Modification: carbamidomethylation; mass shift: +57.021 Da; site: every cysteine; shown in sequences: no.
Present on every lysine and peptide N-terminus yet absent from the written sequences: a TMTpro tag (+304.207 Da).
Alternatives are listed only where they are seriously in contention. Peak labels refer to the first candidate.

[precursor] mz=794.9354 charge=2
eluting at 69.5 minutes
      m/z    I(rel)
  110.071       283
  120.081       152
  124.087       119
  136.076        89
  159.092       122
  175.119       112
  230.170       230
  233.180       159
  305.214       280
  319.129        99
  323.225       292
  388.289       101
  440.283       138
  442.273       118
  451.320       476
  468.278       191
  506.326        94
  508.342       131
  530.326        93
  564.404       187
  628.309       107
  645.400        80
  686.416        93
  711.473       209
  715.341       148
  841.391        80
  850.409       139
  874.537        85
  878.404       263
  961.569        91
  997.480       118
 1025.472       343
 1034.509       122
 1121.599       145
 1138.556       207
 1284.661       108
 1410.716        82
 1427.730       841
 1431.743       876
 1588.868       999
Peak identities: 451.320: y1, 564.404: y2, 711.473: y3, 874.537: y4, 961.569: y5, 1121.599: y6, 468.278: b1, 628.309: b2, 715.341: b3, 878.404: b4, 1025.472: b5, 1138.556: b6, 440.283: a1, 850.409: a4, 997.480: a5, 1588.868: precursor, 120.081: immonium F, 136.076: immonium Y, 305.214: intact tag
Top hit: YCSYFLK (prob. 99%)
Theoretical neutral mass: 1587.8616 Da; Precursor error: -3.4 ppm; Explained intensity: 51%; Bond coverage: 6 of 6; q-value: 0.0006; From protein: CCR4-NOT transcription complex, subunit 4 (Cnot4, A0ABZ3NNF0); Position in protein: 195-201

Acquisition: Organism of origin: Rattus norvegicus. Sample conditions: material: hippocampus; time: aged (70 weeks old at start); tmt mix: ethanol gavage and water gavage rats; fraction: 18. Proteins were cut into peptides with trypsin. Instrument used: Q Exactive HF.